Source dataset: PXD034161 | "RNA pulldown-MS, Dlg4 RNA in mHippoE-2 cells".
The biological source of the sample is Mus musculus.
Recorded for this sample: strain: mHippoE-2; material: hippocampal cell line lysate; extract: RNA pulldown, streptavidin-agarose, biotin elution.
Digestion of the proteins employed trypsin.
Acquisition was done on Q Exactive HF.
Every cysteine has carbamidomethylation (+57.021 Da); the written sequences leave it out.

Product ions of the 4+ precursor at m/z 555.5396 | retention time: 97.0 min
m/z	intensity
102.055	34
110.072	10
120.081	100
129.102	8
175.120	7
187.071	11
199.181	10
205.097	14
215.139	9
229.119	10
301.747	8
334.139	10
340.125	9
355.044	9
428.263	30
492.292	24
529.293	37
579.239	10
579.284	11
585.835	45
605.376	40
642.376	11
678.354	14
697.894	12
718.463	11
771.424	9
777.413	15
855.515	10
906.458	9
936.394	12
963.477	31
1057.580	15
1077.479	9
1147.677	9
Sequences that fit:
#1 KM(ox)ESSVEELISDHLLAVFR: confident
Modified residues: oxidation on M2
Precursor neutral mass: 2218.129 Da
Peak labels: [(175.120, "y1"), (492.292, "y4"), (605.376, "y5"), (718.463, "y6"), (855.515, "y7"), (428.263, "y7^2+"), (1057.580, "y9"), (529.293, "y9^2+"), (585.835, "y10^2+"), (642.376, "y11^2+"), (771.424, "y13^2+"), (579.239, "b5"), (936.394, "b8"), (697.894, "y12-H2O^2+"), (229.119, "int VE"), (340.125, "int SDH"), (102.055, "Imm-E"), (110.072, "Imm-H"), (120.081, "Imm-F")]